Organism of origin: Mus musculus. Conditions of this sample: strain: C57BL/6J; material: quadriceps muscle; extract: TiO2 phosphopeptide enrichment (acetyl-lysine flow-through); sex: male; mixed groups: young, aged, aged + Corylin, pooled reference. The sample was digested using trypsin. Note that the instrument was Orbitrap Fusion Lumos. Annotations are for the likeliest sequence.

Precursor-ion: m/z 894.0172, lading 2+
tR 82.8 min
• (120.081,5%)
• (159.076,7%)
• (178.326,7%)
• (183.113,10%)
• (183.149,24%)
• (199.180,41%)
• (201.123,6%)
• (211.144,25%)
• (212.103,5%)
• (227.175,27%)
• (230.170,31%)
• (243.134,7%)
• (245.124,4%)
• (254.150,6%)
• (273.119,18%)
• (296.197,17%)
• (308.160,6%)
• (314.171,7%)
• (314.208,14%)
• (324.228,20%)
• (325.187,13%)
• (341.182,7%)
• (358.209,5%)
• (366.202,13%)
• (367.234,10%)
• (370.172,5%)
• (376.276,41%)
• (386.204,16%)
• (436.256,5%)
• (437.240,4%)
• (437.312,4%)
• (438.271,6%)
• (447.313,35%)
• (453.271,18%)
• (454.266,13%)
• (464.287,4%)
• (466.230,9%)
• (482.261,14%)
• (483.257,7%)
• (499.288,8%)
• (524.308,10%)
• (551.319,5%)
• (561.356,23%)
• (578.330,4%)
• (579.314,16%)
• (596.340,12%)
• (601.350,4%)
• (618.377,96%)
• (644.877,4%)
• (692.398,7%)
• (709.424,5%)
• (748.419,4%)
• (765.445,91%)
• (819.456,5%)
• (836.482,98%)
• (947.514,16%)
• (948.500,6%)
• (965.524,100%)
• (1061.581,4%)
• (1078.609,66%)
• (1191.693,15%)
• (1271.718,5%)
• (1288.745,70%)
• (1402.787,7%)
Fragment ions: 120.081 = imm. F | 199.180 = internal IL-CO | 227.175 = internal IL | 230.170 = whole tag | 243.134 = internal LE | 254.150 = internal GPV | 314.171 = internal LEA | 325.187 = internal AGPV | 367.234 = b4-H2O+ | 376.276 = y1+ | 438.271 = b5-H2O+ | 447.313 = y2+ | 561.356 = y3+ | 601.350 = y4-NH3+ | 618.377 = y4+ | 709.424 = b8+ | 748.419 = y5-NH3+ | 765.445 = y5+ | 819.456 = y6-NH3+ | 836.482 = y6+ | 947.514 = y7-H2O+ | 948.500 = y7-NH3+ | 965.524 = y7+ | 1061.581 = y8-NH3+ | 1078.609 = y8+ | 1402.787 = y12+
Shortlist: {"TILGAGPVLEAFGNAK(+229.16)": 0.99}
PTMs: a TMT 6/10/11-plex tag on K16
Chemical formula: C79[13C]4H136N19[15N]O23
Monoisotopic mass: 1786.0192 Da
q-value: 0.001
Protein match: Unconventional myosin-IXb (Myo9b, Q9QY06)
Protein's organism: Mus musculus
Measured neutral mass: 1786.020 Da
Residues whose order the peaks leave open: T1-G4, A5-V8